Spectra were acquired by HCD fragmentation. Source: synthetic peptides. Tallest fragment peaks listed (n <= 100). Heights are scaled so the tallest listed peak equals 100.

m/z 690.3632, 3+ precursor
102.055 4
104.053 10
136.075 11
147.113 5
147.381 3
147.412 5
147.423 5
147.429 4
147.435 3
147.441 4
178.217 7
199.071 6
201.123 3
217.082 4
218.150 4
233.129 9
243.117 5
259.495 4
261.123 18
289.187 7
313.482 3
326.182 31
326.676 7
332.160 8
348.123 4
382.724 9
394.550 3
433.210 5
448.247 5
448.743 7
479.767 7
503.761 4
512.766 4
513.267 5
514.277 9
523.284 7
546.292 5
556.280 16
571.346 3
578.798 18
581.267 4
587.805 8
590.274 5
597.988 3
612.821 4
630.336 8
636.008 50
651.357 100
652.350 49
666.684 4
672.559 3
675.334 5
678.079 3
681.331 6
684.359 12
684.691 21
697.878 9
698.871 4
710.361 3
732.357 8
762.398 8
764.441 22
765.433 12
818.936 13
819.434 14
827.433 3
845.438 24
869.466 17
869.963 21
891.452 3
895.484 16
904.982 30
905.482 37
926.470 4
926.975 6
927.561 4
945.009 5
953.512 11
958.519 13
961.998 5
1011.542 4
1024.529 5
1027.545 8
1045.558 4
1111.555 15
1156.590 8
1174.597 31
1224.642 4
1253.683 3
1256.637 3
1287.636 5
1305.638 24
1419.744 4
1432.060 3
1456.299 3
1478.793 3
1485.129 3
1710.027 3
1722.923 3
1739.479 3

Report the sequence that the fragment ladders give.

Precursor record: m/z 690.3632 | charge 3+ | neutral mass 2068.068 Da.

y ladder (C-terminus first), start = water + proton (19.018):
y1 147.113: +128.095 = K
y2 218.150: +71.037 = A
y3 289.187: +71.037 = A
y? 651.357: +362.170 = a gap (residues unknown)
y? 764.441: +113.084 = L/I
y? 895.484: +131.043 = M
y? 1024.529: +129.045 = E
y? 1111.555: +87.026 = S
y? 1224.642: +113.087 = L/I
From the final y ion to the full peptide (MH+): 844.43 = a gap (residues unknown)

b series | from N-terminus | start H+ (1.007):
b2 261.123: +260.116 = a gap, perhaps L/I + M(+15.99), or P + Y
b3 332.160: +71.037 = A
b4 433.210: +101.050 = T
b5 546.292: +113.082 = L/I
b6 675.334: +129.042 = E
b7 732.357: +57.023 = G
b8 845.438: +113.081 = L/I
b9 958.519: +113.081 = L/I
b10 1045.558: +87.039 = S
b11 1174.597: +129.039 = E
b12 1305.638: +131.041 = M

What the steps support is <260.116>ATLEGLLSEML<362.170>AAK; they leave the rest open. Each L may be isoleucine.

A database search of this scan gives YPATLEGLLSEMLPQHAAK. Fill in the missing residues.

260.116: YP, 260.116 by calculation
362.170: PQH, 362.170 by calculation
Its calculated mass is 2068.066 Da, and the precursor gives 2068.068.

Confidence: 99%
Peaks accounted for: immonium E at 102.055, immonium M at 104.053, immonium Y at 136.075, y1+ at 147.113, int SE-H2O at 199.071, y2-NH3+ at 201.123, int SE at 217.082, y2+ at 218.150, a2+ at 233.129, b2+ at 261.123, y3+ at 289.187, y6++ at 326.182, b3+ at 332.160, int SEM at 348.123, y7++ at 382.724, b4+ at 433.210, y8++ at 448.247, y9-H2O++ at 503.761, y9++ at 512.766, y9++ iso1 at 513.267, b5+ at 546.292, y10++ at 556.280, y11++ at 612.821, y18+++ at 636.008, y6+ at 651.357, b6+ at 675.334, precursor-H2O+++ at 684.359, precursor-NH3+++ at 684.691, y13++ at 697.878, b7+ at 732.357, y14++ at 762.398, y7+ at 764.441, y15++ at 818.936, y15++ iso1 at 819.434, b8-H2O+ at 827.433, b8+ at 845.438, y16++ at 869.466, y16++ iso1 at 869.963, y8+ at 895.484, y17++ at 904.982, y17++ iso1 at 905.482, b17++ at 926.470, b17++ iso1 at 926.975, y18++ at 953.512, b9+ at 958.519, b18++ at 961.998, y9+ at 1024.529, b10-H2O+ at 1027.545, b10+ at 1045.558, y10+ at 1111.555, b11-H2O+ at 1156.590, b11+ at 1174.597, y11+ at 1224.642, b12-H2O+ at 1287.636, b12+ at 1305.638